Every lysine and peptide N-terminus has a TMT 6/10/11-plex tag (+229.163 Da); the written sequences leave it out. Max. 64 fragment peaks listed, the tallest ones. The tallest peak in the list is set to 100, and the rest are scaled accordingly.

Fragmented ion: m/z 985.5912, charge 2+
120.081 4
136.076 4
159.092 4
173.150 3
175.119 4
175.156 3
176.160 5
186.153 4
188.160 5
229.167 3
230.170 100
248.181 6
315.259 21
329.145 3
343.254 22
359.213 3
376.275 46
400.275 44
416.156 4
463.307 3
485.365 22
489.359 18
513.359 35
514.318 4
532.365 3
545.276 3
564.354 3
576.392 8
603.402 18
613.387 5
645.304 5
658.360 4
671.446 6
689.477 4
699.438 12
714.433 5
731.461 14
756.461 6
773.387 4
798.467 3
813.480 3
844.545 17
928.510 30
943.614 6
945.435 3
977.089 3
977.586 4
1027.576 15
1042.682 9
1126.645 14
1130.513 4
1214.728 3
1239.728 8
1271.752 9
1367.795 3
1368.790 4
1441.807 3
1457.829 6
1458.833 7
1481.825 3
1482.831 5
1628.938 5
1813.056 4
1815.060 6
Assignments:
mz,ion
159.092,imm(W)
230.170,intact tag
315.259,a1+
329.145,internal-GGDV
343.254,b1+
376.275,y1+
400.275,b2+
416.156,internal-WGGD
485.365,a3+
489.359,y2+
513.359,b3+
603.402,y3+
671.446,a4+
699.438,b4+
714.433,y4-NH3+
731.461,y4+
756.461,b5+
813.480,b6+
844.545,y5+
928.510,b7+
943.614,y6+
977.089,prec-NH3++
977.586,prec-NH3++ 13C
1027.576,b8+
1042.682,y7+
1126.645,b9+
1214.728,y9+
1239.728,b10+
1271.752,y10+
1367.795,b11+
1368.790,b11+ 13C
1457.829,y11+
1458.833,y11+ 13C
1481.825,b12+
1482.831,b12+ 13C
Peptide call: IGIWGGDVVLQNLK
How sure: 0.90
Elemental formula: C86[13C]8H154N20[15N]2O23
Theoretical neutral mass: 1969.1766 Da
Precursor mass error: -4.5 ppm
Matched intensity: 82%
Cleavages seen: 13 of 13
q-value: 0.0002
Protein match: Intermembrane lipid transfer protein Vps13 (Vps13, A1Z713)
Location: 29-42

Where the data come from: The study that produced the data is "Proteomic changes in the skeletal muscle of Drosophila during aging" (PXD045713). Material from Drosophila melanogaster was analysed. The sample: run type: fraction series; strain: w1118; material: thorax (skeletal muscle), male; mixed conditions: age 1 week and 8 weeks; fraction: 15. Proteolytic enzyme: trypsin. Run on Orbitrap Fusion, fragmented with HCD.